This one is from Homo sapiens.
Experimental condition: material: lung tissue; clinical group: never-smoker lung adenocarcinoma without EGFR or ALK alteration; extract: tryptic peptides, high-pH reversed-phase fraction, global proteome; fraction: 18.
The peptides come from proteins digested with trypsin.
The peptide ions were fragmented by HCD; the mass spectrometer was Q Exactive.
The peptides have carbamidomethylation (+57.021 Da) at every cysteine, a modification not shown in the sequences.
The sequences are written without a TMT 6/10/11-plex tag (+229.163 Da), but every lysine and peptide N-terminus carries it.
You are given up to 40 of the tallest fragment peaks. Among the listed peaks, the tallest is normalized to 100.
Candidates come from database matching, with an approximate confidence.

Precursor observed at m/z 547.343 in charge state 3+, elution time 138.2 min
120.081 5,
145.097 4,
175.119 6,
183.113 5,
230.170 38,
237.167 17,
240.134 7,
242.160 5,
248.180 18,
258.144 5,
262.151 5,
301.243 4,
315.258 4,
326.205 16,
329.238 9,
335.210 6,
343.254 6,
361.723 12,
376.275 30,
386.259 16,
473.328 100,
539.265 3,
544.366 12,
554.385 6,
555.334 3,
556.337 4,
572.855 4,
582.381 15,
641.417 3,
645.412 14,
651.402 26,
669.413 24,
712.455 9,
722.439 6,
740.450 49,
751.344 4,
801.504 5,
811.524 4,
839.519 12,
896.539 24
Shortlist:
  VGPVSAVGVTAPK (confident, 99%)
Mods: only the fixed ones | Chemical formula: C69[13C]8H132N16[15N]2O20 | Calculated monoisotopic mass: 1639.0074 Da | Matched intensity: 80% | Bond coverage: 11 of 12 | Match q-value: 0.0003 | Neutral mass: 1639.007 Da
Interpreted peaks:
cleaved tag 230.170
y2++ 237.167
int(VSA-H2O) 240.134
int(VSA) 258.144
a1+ 301.243
b1+ 329.238
y1+ 376.275
b2+ 386.259
y2+ 473.328
y3+ 544.366
a4+ 554.385
b4+ 582.381
a5+ 641.417
y4+ 645.412
b5-H2O+ 651.402
b5+ 669.413
a6+ 712.455
b6-H2O+ 722.439
b6+ 740.450
y6+ 801.504
a7+ 811.524
b7+ 839.519
b8+ 896.539